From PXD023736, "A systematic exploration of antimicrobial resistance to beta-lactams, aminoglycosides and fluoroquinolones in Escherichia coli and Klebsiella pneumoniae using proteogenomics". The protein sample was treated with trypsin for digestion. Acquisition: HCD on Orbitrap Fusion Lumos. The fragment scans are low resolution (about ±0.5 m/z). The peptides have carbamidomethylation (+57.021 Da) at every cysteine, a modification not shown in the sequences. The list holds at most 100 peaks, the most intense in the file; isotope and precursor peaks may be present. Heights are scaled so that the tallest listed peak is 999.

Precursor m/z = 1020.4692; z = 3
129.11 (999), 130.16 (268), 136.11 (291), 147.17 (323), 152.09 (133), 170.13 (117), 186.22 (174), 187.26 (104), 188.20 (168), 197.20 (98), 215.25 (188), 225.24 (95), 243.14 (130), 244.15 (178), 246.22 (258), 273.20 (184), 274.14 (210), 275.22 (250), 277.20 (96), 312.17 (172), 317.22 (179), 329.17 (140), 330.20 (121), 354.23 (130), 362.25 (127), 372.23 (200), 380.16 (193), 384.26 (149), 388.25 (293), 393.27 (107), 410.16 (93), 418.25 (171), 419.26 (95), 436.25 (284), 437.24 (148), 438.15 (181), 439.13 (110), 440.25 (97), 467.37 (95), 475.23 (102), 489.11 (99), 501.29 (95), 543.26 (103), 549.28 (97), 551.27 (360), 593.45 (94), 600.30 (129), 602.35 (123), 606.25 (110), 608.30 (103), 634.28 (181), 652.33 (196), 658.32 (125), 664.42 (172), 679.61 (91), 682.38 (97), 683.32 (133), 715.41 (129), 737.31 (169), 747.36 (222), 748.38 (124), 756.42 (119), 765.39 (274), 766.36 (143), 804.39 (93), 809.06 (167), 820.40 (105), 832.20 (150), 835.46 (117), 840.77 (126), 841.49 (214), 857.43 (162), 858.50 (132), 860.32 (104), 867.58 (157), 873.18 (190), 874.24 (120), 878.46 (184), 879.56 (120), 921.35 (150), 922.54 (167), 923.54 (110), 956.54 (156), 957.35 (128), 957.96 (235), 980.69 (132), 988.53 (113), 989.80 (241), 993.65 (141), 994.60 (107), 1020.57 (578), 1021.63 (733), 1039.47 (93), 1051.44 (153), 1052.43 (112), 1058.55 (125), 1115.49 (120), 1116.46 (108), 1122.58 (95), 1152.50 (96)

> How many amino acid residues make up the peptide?
Its length is 28 residues.

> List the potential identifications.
{"SGKYDTIICNYPNGDM[Oxidation]VGHTGVM[Oxidation]EAAVK": "confident, 99%"}

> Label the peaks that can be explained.
mz,ion
147.17,y_1+ +K
246.22,y_2+ +V
317.22,y_3+ +A
388.25,y_4+ +A
664.42,y_6+ +M[Oxidation]E
820.40,y_8+ +GV
1058.55,y_10+ +HT
1115.49,y_11+ +G
873.18,y_17++
273.20,b_3+ +SGK
436.25,b_4+ +Y
551.27,b_5+ +D
652.33,b_6+ +T
765.39,b_7+ +I
878.46,b_8+ +I
1152.50,b_10+ +CN
658.32,b_11++ +Y
129.11,y_1-H2O+
418.25,b_4-H2O+
634.28,b_6-H2O+
747.36,b_7-H2O+ or b_20+++
136.11,imm. Y
766.36,b_7+ iso1
879.56,b_8+ iso1

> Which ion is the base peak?
For m/z 129.11, the assignment is y_1-H2O+: the last residue (K), charge 1+ after loss of water.

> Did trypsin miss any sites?
The chain stayed uncut after K3, which makes 1.

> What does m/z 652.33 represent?
m/z 652.33 is b_6+: the first 6 residues (SGKYDT), charge 1+.